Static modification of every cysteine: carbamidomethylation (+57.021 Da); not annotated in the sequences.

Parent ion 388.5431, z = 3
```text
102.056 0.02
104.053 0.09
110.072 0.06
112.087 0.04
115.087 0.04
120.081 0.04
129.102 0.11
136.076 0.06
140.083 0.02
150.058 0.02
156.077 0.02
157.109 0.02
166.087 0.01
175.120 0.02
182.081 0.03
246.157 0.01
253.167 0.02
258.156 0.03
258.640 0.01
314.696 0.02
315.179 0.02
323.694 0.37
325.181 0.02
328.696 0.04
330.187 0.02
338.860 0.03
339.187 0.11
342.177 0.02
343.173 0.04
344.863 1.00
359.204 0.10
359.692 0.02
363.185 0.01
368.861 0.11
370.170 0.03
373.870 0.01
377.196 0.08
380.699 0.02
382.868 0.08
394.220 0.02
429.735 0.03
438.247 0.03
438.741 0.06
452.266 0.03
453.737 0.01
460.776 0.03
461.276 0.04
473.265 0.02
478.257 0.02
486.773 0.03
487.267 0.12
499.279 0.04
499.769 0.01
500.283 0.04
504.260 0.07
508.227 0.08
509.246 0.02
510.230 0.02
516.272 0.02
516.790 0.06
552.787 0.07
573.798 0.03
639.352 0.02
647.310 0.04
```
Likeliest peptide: RTEIRMARM (prob. 98%)
Formula: C46H86N18O13S2; Error: +1.0 ppm; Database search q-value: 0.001; Protein: Large ribosomal subunit protein uL30 (RPL7, P18124); Position in protein: 66-74; Precursor neutral mass: 1162.607 Da; Stretches of unproven order: E3-I4
Identified fragments:
```text
102.056 0.02 <imm E>
104.053 0.09 <imm M>
110.072 0.06 <unassigned>
112.087 0.04 <imm R-NH3>
115.087 0.04 <unassigned>
120.081 0.04 <unassigned>
129.102 0.11 <unassigned>
136.076 0.06 <unassigned>
140.083 0.02 <unassigned>
150.058 0.02 <y1>
156.077 0.02 <unassigned>
157.109 0.02 <unassigned>
166.087 0.01 <unassigned>
175.120 0.02 <unassigned>
182.081 0.03 <unassigned>
246.157 0.01 <unassigned>
253.167 0.02 <unassigned>
258.156 0.03 <b2>
258.640 0.01 <unassigned>
314.696 0.02 <unassigned>
315.179 0.02 <unassigned>
323.694 0.37 <unassigned>
325.181 0.02 <unassigned>
328.696 0.04 <b5 2+>
330.187 0.02 <unassigned>
338.860 0.03 <unassigned>
339.187 0.11 <unassigned>
342.177 0.02 <unassigned>
343.173 0.04 <unassigned>
344.863 1.00 <unassigned>
359.204 0.10 <a3>
359.692 0.02 <unassigned>
363.185 0.01 <unassigned>
368.861 0.11 <unassigned>
370.170 0.03 <b3-NH3>
373.870 0.01 <unassigned>
377.196 0.08 <y3>
380.699 0.02 <y6-NH3 2+>
382.868 0.08 <precursor-NH3 3+>
394.220 0.02 <b6 2+>
429.735 0.03 <b7 2+>
438.247 0.03 <unassigned>
438.741 0.06 <unassigned>
452.266 0.03 <unassigned>
453.737 0.01 <y7 2+>
460.776 0.03 <unassigned>
461.276 0.04 <unassigned>
473.265 0.02 <unassigned>
478.257 0.02 <unassigned>
486.773 0.03 <unassigned>
487.267 0.12 <unassigned>
499.279 0.04 <unassigned>
499.769 0.01 <unassigned>
500.283 0.04 <b4>
504.260 0.07 <y8 2+>
508.227 0.08 <unassigned>
509.246 0.02 <unassigned>
510.230 0.02 <unassigned>
516.272 0.02 <unassigned>
516.790 0.06 <unassigned>
552.787 0.07 <unassigned>
573.798 0.03 <unassigned>
639.352 0.02 <b5-NH3>
647.310 0.04 <y5-NH3>
```

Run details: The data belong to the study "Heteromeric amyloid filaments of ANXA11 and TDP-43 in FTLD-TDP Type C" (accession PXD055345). Sample: Homo sapiens. The sample: material: prefrontal cortex, sarkosyl-insoluble filament extract; clinical group: FTLD-TDP type C; extract: sarkosyl-insoluble, chymotrypsin digest; fraction: 4. Digestion of the proteins employed chymotrypsin. How were the spectra acquired? On Q Exactive Plus, using HCD.